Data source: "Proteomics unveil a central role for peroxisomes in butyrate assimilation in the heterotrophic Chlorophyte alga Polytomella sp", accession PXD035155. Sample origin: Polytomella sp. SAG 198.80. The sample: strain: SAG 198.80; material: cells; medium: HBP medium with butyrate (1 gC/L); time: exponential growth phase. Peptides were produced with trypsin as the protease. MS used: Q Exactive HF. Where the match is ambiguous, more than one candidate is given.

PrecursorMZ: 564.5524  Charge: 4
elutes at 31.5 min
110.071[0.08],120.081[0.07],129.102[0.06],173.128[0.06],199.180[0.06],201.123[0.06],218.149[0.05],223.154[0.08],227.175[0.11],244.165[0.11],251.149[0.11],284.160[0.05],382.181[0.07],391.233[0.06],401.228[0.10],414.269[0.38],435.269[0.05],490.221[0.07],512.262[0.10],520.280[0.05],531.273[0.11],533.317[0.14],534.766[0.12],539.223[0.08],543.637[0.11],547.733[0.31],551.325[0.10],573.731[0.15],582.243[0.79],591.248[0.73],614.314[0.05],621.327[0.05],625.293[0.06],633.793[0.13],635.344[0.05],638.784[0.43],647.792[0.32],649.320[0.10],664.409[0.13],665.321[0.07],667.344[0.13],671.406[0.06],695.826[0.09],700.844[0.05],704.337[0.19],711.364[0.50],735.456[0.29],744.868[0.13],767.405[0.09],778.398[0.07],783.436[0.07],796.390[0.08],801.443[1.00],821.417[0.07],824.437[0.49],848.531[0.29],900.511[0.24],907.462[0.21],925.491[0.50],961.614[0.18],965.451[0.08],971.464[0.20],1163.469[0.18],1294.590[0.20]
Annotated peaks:
ion	m/z
y2	218.149
y4	414.269
y5	551.325
y6	664.409
y7	735.456
y8	848.531
y9	961.614
b2	251.149
b4	512.262
b5	649.320
b6 2+	382.181
b8 2+	490.221
b9 2+	547.733
b10 2+	591.248
b11	1294.590
b11 2+	647.792
b12 2+	704.337
b14 2+	796.390
b14 3+	531.273
y1-H2O	129.102
y2-NH3	201.123
b9-NH3 2+	539.223
b10-H2O	1163.469
b10-H2O 2+	582.243
b11-H2O 2+	638.784
b12-NH3 2+	695.826
a2	223.154
a5	621.327
internal LL-CO	199.180
internal LL	227.175
internal LALH	435.269
H immonium	110.071
F immonium	120.081
Best hit: HIFNHNSEDSLLLALHPVAK
Assignment confidence: very strong, 99%
Modified residues: none | Molecular formula: C102H159N29O29 | Theoretical neutral mass: 2254.1859 Da | Matched intensity: 54% | Backbone bonds with an ion: 14 of 19 | From protein: C-22 sterol desaturase (PPAR00522_LOCUS12747, A0A7S0V0I1)